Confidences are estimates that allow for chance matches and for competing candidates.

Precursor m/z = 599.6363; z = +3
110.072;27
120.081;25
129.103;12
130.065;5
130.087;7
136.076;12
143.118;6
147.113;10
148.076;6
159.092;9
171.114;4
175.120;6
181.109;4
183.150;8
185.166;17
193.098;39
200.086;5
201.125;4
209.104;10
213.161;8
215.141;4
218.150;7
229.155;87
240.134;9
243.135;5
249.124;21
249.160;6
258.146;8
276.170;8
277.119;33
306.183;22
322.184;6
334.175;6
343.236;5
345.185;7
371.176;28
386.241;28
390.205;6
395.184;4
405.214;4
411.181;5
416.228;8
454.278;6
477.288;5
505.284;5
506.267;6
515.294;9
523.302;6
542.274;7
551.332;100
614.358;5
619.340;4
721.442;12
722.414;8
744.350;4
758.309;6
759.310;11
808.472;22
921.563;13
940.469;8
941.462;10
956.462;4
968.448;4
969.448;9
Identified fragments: 110.07 = imm. H, 129.10 = y1-H2O, 130.09 = y1-NH3, 136.08 = imm. Y, 147.11 = y1, 159.09 = imm. W, 193.10 = a1, 201.13 = y2-NH3, 218.15 = y2, 240.13 = internal-PAA, 306.18 = a2, 334.18 = b2, 386.24 = y4, 395.18 = internal-AHW, 405.21 = b3, 523.30 = y5, 542.27 = b4, 956.46 = y9
Suggested sequence: [+57.0215]-YLAHWLSM[+15.9949]AQHPAAK
Confidence in the match: 45%
Competing matches: [+57.0215]-YLAHW[+15.9949]LSMAQHPAAK (confidence 25%)
The site of the modification is ambiguous.
Observed mass: 1795.887 Da

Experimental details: The sample originates from Homo sapiens. The peptides come from proteins digested with trypsin. Fragmentation by HCD; spectra measured on Q Exactive.